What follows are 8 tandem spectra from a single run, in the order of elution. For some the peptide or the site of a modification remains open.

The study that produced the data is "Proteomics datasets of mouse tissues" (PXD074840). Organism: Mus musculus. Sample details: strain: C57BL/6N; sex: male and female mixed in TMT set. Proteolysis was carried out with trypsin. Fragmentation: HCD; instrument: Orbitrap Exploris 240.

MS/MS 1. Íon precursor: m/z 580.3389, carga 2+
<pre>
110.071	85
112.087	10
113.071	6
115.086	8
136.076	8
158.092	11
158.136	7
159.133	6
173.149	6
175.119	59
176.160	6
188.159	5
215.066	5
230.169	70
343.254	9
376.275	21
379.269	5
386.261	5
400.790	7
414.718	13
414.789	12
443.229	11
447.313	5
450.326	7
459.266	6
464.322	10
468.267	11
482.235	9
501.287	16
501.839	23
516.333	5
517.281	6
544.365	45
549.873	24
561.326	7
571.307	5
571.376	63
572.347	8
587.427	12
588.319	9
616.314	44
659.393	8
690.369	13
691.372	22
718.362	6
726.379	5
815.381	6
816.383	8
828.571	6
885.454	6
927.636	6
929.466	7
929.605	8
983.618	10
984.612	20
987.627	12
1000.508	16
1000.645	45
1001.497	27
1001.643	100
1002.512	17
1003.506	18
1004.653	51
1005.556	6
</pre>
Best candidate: (tmt)-GVDDPAK(tmt), 90%
Mods: a TMT 6/10/11-plex tag on the N-terminus and a TMT 6/10/11-plex tag on K7
Elemental formula: C45[13C]8H88N10[15N]2O16
Intensity explained: 20%
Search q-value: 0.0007
Taxon: Mus musculus
Observed mass: 1158.663 Da
Order not shown by the fragments: G1-V2
Fragment matches: 230.169: intact tag; 376.275: y1; 386.261: b2; 447.313: y2; 501.287: b3; 544.365: y3; 588.319: a4; 616.314: b4; 659.393: y4

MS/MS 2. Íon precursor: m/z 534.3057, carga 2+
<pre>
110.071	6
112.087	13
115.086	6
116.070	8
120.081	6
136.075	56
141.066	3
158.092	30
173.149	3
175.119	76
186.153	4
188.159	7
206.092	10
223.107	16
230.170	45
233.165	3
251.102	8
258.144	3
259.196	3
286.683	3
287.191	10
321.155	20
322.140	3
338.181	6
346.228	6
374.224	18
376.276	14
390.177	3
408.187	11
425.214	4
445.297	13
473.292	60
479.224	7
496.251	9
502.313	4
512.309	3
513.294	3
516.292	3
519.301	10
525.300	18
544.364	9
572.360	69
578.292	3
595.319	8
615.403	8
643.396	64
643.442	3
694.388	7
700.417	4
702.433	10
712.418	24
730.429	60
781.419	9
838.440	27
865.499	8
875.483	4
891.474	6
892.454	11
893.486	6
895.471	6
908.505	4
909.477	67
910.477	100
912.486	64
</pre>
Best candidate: (tmt)-GSVVASYR, 99%
Mods: a TMT 6/10/11-plex tag on the N-terminus
Elemental formula: C44[13C]4H79N12[15N]O14
Intensity explained: 65%
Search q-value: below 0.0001
Taxon: Mus musculus
Observed mass: 1066.597 Da
Order not shown by the fragments: none
Fragment matches: 112.087: imm(R-NH3); 136.075: imm(Y); 158.092: y1-NH3; 175.119: y1; 223.107: internal SY-CO; 230.170: intact tag; 251.102: internal SY; 258.144: internal VAS; 259.196: a1; 287.191: b1; 321.155: y2-NH3; 322.140: internal ASY; 338.181: y2; 346.228: a2; 374.224: b2; 408.187: y3-NH3; 425.214: y3; 445.297: a3; 473.292: b3; 479.224: y4-NH3; 496.251: y4; 525.300: parent-H2O(2+); 544.364: a4; 572.360: b4; 578.292: y5-NH3; 595.319: y5; 615.403: a5; 643.396: b5; 694.388: y6; 702.433: a6; 712.418: b6-H2O; 730.429: b6; 781.419: y7; 865.499: a7; 875.483: b7-H2O; 893.486: b7

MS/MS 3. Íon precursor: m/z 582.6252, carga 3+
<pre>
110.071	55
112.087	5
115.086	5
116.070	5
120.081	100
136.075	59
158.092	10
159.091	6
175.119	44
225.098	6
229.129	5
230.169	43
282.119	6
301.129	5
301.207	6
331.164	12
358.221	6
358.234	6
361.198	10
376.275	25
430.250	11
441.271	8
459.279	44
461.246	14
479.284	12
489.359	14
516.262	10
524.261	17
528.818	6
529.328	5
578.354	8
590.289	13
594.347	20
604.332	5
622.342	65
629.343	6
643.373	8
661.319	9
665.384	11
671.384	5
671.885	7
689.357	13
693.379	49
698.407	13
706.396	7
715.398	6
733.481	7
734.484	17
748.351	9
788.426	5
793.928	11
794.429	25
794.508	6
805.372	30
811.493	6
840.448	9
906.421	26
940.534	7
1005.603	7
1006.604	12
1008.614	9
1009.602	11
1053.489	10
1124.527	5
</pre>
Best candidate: (tmt)-GATYAFTGSHYWR, 99%
Mods: a TMT 6/10/11-plex tag on the N-terminus
Elemental formula: C79[13C]4H113N20[15N]O21
Intensity explained: 67%
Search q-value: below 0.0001
Taxon: Mus musculus
Observed mass: 1744.854 Da
Order not shown by the fragments: G1-T3
Fragment matches: 110.071: imm(H); 112.087: imm(R-NH3); 120.081: imm(F); 136.075: imm(Y); 158.092: y1-NH3; 159.091: imm(W); 175.119: y1; 225.098: internal SH; 230.169: intact tag; 282.119: internal GSH; 301.129: internal HY; 331.164: y4(2+); 361.198: y2; 441.271: b3-H2O; 459.279: b3; 524.261: y3; 594.347: a4; 604.332: b4-H2O; 622.342: b4; 661.319: y4; 665.384: a5; 693.379: b5; 748.351: y5; 805.372: y6; 840.448: b6; 906.421: y7; 1053.489: y8; 1124.527: y9

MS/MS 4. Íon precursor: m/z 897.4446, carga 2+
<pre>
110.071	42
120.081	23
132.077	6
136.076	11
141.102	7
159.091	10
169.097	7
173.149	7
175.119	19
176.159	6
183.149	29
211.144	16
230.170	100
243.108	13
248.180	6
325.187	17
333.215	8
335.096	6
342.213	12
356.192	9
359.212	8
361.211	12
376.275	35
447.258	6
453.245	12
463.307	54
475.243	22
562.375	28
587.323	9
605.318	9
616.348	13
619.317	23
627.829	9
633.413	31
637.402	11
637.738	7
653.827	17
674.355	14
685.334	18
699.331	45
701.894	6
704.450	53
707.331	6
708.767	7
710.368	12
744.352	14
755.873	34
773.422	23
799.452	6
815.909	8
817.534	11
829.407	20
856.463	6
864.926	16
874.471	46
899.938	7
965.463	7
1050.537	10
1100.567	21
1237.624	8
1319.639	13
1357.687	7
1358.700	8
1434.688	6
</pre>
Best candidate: (tmt)-MNPGDVITFDNWR, 90%
Mods: a TMT 6/10/11-plex tag on the N-terminus
Elemental formula: C77[13C]4H121N20[15N]O23S
Intensity explained: 22%
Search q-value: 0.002
Taxon: Mus musculus
Observed mass: 1792.875 Da
Order not shown by the fragments: N2-D5, V6-D10, N11-W12
Fragment matches: 120.081: imm(F); 159.091: imm(W); 175.119: y1; 230.170: intact tag; 333.215: a1; 361.211: b1; 447.258: a2; 475.243: y3; 744.352: b5; 1050.537: y8; 1319.639: b10

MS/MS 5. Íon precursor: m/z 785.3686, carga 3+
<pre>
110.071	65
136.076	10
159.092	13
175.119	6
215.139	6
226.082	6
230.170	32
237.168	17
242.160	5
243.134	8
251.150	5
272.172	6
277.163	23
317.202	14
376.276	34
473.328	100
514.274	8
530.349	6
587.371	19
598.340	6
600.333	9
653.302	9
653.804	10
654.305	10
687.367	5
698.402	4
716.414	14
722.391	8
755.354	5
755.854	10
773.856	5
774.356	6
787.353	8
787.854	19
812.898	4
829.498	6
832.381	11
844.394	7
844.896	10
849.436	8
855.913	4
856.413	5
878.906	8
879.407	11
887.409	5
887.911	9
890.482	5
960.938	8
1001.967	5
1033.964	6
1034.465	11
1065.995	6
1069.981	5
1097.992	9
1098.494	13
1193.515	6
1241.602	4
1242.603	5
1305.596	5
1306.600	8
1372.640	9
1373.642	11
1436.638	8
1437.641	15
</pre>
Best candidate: (tmt)-AGQGC(cam)EWMEGGPAFVFEPR, 60%; other, 40%
Observed mass: 2353.084 Da
Fragment matches: 159.092: imm(W); 175.119: y1; 230.170: intact tag; 272.172: y2; 832.381: b6
Probable co-eluting peptide: (tmt)-SPWSM(ox)DENLMHISYEAGILENPK(tmt) (4+), giving 376.276: y1; 473.328: y2; 587.371: y3; 600.333: b3; 687.367: b4; 716.414: y4; 829.498: y5; 1305.596: b9; 1436.638: b10

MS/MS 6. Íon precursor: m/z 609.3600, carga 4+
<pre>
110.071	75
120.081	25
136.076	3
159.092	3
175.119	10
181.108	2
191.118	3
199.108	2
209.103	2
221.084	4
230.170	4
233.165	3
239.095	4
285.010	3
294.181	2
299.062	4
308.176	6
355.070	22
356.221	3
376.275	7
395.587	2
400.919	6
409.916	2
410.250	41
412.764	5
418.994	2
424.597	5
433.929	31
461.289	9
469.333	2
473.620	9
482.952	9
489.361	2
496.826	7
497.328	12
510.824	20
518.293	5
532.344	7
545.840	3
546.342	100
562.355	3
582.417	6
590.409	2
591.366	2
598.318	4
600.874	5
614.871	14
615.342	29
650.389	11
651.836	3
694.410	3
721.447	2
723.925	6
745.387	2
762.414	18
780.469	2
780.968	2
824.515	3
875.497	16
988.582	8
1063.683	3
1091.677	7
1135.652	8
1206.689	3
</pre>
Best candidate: (tmt)-RVPELPVAHAFLLFPTIER, 99%
Mods: a TMT 6/10/11-plex tag on the N-terminus
Elemental formula: C113[13C]4H185N28[15N]O27
Intensity explained: 78%
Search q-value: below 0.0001
Taxon: Mus musculus
Observed mass: 2433.411 Da
Order not shown by the fragments: R1-E4, T16-E18
Fragment matches: 110.071: imm(H); 120.081: imm(F); 175.119: y1; 181.108: internal AH-CO; 199.108: internal PT; 209.103: internal AH; 230.170: intact tag; 308.176: y5(2+); 356.221: b4(2+); 410.250: b9(3+); 412.764: b5(2+); 433.929: b10(3+); 461.289: b6(2+); 482.952: b11(3+); 510.824: b7(2+); 518.293: y4; 546.342: b8(2+); 598.318: y5-NH3; 614.871: b9(2+); 615.342: y5; 650.389: b10(2+); 694.410: b4-NH3; 723.925: b11(2+); 745.387: y6-NH3; 762.414: y6; 780.469: b12(2+); 780.968: b12(2+) iso1; 824.515: b5; 875.497: y7; 988.582: y8; 1063.683: a8; 1091.677: b8; 1135.652: y9; 1206.689: y10

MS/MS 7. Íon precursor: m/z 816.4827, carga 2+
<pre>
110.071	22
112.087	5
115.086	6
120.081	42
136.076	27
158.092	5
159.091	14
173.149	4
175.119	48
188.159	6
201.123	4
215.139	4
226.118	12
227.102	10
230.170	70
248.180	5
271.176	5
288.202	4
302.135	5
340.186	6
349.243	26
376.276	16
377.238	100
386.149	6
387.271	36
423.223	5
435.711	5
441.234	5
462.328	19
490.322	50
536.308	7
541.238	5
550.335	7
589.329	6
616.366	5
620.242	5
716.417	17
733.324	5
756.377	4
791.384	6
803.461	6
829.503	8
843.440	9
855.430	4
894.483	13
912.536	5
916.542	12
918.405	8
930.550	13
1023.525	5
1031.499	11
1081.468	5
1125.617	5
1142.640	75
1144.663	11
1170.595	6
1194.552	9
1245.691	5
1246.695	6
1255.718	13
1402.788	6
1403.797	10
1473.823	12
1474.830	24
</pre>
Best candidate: (tmt)-FIPEITISDVLR, 99%
Mods: a TMT 6/10/11-plex tag on the N-terminus
Elemental formula: C73[13C]4H127N16[15N]O21
Intensity explained: 67%
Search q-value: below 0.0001
Taxon: Mus musculus
Observed mass: 1630.951 Da
Order not shown by the fragments: P3-E4, S8-D9
Fragment matches: 112.087: imm(R-NH3); 120.081: imm(F); 158.092: y1-NH3; 175.119: y1; 201.123: internal IS; 215.139: internal IT; 227.102: internal PE; 230.170: intact tag; 271.176: y2-NH3; 288.202: y2; 302.135: internal SDV; 340.186: internal IPE; 349.243: a1; 377.238: b1; 387.271: y3; 441.234: internal PEIT; 462.328: a2; 490.322: b2; 589.329: y5; 716.417: b4; 803.461: y7; 829.503: b5; 912.536: b6-H2O; 916.542: y8; 930.550: b6; 1125.617: y10-NH3; 1142.640: y10; 1245.691: b9; 1246.695: b9 iso1; 1255.718: y11

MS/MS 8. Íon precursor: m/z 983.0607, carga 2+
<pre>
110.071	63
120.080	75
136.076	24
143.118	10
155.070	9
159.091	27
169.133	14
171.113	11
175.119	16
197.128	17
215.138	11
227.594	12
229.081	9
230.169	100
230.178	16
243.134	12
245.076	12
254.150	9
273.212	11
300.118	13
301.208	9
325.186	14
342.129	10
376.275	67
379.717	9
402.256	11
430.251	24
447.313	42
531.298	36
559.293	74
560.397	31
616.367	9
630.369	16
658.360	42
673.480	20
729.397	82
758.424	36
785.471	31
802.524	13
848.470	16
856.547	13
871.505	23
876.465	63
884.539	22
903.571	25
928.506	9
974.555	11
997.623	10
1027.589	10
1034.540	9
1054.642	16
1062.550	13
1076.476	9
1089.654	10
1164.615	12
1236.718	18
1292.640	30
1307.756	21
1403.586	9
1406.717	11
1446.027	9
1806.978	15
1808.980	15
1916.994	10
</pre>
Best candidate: (tmt)-AEEVAFWTELLAK(tmt), 99%
Mods: a TMT 6/10/11-plex tag on the N-terminus and a TMT 6/10/11-plex tag on K13
Elemental formula: C87[13C]8H147N17[15N]2O25
Intensity explained: 63%
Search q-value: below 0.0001
Observed mass: 1964.107 Da
Order not shown by the fragments: none
Fragment matches: 120.080: imm(F); 143.118: internal VA-CO; 159.091: imm(W); 171.113: internal VA; 215.138: internal EL-CO; 230.169: intact tag; 243.134: internal EL; 273.212: a1; 301.208: b1; 376.275: y1; 402.256: a2; 430.251: b2; 447.313: y2; 531.298: a3; 559.293: b3; 560.397: y3; 630.369: a4; 658.360: b4; 673.480: y4; 729.397: b5; 802.524: y5; 848.470: a6; 876.465: b6; 903.571: y6; 1062.550: b7; 1089.654: y7; 1236.718: y8; 1292.640: b9; 1307.756: y9